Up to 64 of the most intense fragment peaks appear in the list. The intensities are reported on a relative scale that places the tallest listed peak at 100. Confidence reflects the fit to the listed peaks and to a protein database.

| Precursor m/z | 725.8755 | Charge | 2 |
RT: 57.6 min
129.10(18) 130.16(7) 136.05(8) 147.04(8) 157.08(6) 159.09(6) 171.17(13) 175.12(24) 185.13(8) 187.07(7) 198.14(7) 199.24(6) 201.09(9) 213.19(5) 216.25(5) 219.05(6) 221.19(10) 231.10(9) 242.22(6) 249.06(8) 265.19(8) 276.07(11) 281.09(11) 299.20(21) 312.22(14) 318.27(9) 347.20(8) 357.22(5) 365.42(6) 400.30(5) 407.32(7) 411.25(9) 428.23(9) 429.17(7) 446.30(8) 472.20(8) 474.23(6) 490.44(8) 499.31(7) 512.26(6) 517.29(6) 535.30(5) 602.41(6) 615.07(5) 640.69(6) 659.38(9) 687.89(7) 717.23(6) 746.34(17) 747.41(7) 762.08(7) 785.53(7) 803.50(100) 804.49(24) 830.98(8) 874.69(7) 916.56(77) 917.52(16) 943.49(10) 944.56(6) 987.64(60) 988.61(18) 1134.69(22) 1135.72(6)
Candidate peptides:
#1 GASTFALGSFTVHR: near certain, 99%
Modifications: none
Elemental formula: C65H99N19O19
Calculated mass: 1449.7365 Da
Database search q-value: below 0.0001
Protein match: Oxidoreductase YdbC (MSMEG_2475, A0QV76)
Location: 2-15
Neutral mass: 1449.736 Da
Residues whose order the peaks leave open: G1-A2
What each peak is: 129.10: b2, 157.08: y1-H2O, 175.12: y1, 198.14: b3-H2O, 216.25: b3, 299.20: b4-H2O, 312.22: y2, 411.25: y3, 446.30: b5-H2O, 512.26: y4, 517.29: b6-H2O, 535.30: b6, 659.38: y5, 746.34: y6, 747.41: y6 13C, 785.53: y7-H2O, 803.50: y7, 804.49: y7 13C, 916.56: y8, 917.52: y8 13C, 987.64: y9, 988.61: y9 13C, 1134.69: y10, 1135.72: y10 13C

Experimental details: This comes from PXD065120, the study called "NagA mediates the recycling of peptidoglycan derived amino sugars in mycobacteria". Organism: Mycolicibacterium smegmatis. The digest was prepared with trypsin. Mass spectrometer: Orbitrap Fusion. Fragments were measured at unit resolution, so match them within 0.5 m/z.